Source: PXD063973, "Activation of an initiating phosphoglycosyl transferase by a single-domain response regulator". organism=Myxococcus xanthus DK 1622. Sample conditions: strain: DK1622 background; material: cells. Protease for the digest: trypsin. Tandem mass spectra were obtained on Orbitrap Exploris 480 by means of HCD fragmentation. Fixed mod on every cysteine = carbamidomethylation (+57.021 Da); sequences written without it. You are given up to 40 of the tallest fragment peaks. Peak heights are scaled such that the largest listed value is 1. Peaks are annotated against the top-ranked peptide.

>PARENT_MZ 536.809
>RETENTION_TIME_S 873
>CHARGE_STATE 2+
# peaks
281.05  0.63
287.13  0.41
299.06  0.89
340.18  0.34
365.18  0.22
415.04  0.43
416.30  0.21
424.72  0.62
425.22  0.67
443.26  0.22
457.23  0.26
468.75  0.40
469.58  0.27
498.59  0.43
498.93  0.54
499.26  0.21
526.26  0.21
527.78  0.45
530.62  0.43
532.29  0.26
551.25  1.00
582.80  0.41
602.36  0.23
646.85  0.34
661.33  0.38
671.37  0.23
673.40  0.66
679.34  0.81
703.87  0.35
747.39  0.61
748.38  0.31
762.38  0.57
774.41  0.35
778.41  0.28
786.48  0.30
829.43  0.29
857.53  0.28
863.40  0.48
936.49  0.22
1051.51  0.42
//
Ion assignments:
- y3 +LRK, 416.30
- y5 +AD, 602.36
- y6 +A, 673.40
- y7 +L, 786.48
- y8 +A, 857.53
- b3 +TNA, 287.13
Interpretation: TNALAADLRK (high)
Modifications: none | Formula: C45H81N15O15 | Backbone bonds with an ion: 5 of 9 | Source protein: Proline--tRNA ligase (proS, Q1CXV1) | Position in protein: 315-324 | Species: Myxococcus xanthus | Observed mass: 1071.603 Da | Residues whose order the peaks leave open: T1-N2, A6-D7, L8-K10
Likely interfering peptide: LSNKIDSAVKGEMSK, charge 3, m/z 536.29; its peaks: y3 365.18, b4 443.26, y5 551.25, b6 671.37, y6 679.34, y7 778.41, y9 936.49, y10 1051.51